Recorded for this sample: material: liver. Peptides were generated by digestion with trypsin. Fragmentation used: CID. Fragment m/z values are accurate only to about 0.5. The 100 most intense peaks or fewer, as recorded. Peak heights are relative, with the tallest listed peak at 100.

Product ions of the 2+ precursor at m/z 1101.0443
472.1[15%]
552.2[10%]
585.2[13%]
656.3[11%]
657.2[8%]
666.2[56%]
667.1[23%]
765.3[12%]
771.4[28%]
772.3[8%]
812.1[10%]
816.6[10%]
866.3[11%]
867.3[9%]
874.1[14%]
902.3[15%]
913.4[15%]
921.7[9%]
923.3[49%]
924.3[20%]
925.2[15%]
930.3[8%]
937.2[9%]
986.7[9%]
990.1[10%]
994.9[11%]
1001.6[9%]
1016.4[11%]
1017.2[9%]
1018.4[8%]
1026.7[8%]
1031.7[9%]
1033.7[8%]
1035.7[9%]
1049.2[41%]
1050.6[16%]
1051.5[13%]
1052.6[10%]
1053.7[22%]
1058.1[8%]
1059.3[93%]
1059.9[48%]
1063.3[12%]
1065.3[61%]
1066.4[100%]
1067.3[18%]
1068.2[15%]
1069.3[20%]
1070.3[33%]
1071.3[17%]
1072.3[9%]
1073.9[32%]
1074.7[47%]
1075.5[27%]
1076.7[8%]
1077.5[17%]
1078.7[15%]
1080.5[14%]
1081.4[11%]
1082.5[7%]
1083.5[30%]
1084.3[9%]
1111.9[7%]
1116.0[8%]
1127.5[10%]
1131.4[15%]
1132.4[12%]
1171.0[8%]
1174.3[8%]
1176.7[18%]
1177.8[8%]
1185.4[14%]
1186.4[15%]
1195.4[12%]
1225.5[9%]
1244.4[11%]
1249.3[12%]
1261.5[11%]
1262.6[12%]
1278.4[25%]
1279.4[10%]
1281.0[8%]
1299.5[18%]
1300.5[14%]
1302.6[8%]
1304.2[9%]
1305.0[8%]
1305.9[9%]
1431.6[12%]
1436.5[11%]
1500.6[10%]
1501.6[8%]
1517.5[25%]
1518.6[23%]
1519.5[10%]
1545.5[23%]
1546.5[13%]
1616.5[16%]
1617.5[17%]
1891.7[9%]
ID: (+57.02)-TTVLLADMNDFGTVNEIYK, 75%
Observed mass: 2200.074 Da
Ions assigned: 666.2: y(5), 923.3: y(8), 1070.3: y(9), 771.4: b(7), 1517.5: b(14)-H2O, 1278.4: b(11), 667.1: y(5) isotope, 1545.5: y(13), 924.3: y(8) isotope, 1299.5: y(11), 1071.3: y(9) isotope, 1617.5: y(14) isotope, 1616.5: y(14), 902.3: b(8), 1131.4: b(10), 472.1: b(4), 1300.5: y(11) isotope, 1185.4: y(10), 1546.5: y(13) isotope, 585.2: b(5), 765.3: y(6), 1132.4: b(10) isotope, 1436.5: b(13), 1016.4: b(9), 866.3: y(7), 656.3: b(6), 1261.5: b(11)-NH3, 1279.4: b(11) isotope, 552.2: y(4), 1891.7: b(17), 772.3: b(7) isotope